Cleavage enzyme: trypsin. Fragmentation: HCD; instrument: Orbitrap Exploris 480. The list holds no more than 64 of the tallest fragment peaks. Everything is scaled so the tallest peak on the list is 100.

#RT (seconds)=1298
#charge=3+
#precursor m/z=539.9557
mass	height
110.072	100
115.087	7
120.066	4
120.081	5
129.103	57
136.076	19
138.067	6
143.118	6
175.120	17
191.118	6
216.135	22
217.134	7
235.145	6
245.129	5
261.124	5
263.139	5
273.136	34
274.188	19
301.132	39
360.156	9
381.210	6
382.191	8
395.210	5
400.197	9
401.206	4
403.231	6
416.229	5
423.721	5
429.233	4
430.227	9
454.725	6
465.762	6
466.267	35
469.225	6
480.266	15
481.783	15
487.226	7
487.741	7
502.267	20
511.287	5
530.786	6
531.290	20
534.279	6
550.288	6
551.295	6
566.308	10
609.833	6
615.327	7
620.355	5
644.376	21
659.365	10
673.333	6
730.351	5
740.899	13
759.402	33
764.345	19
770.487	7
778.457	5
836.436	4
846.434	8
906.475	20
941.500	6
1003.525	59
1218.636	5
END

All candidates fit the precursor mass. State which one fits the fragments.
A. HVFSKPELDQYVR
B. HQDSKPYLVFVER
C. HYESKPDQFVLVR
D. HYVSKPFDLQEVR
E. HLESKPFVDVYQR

It's D: HYVSKPFDLQEVR. Ion matches (b and y): 3 for A, 4 for B, 5 for C, 19 for D and 2 for E.

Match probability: 0.99
What each peak is: 110.072 is Imm-H, 120.081 is Imm-F, 136.076 is Imm-Y, 175.120 is y1, 216.135 is internal SK, 217.134 is internal PF-CO, 235.145 is internal YV-CO, 245.129 is internal PF, 263.139 is internal YV, 273.136 is a2, 274.188 is y2, 301.132 is b2, 360.156 is internal PFD, 382.191 is b3-H2O, 400.197 is b3, 403.231 is y3, 430.227 is b7++, 469.225 is b4-H2O, 487.226 is b4, 487.741 is b8++, 502.267 is y8++, 531.290 is y4, 534.279 is parent-NH3+++, 566.308 is y9++, 609.833 is y10++, 615.327 is b5, 644.376 is y5, 659.365 is y11++, 740.899 is y12++, 759.402 is y6, 906.475 is y7, 1003.525 is y8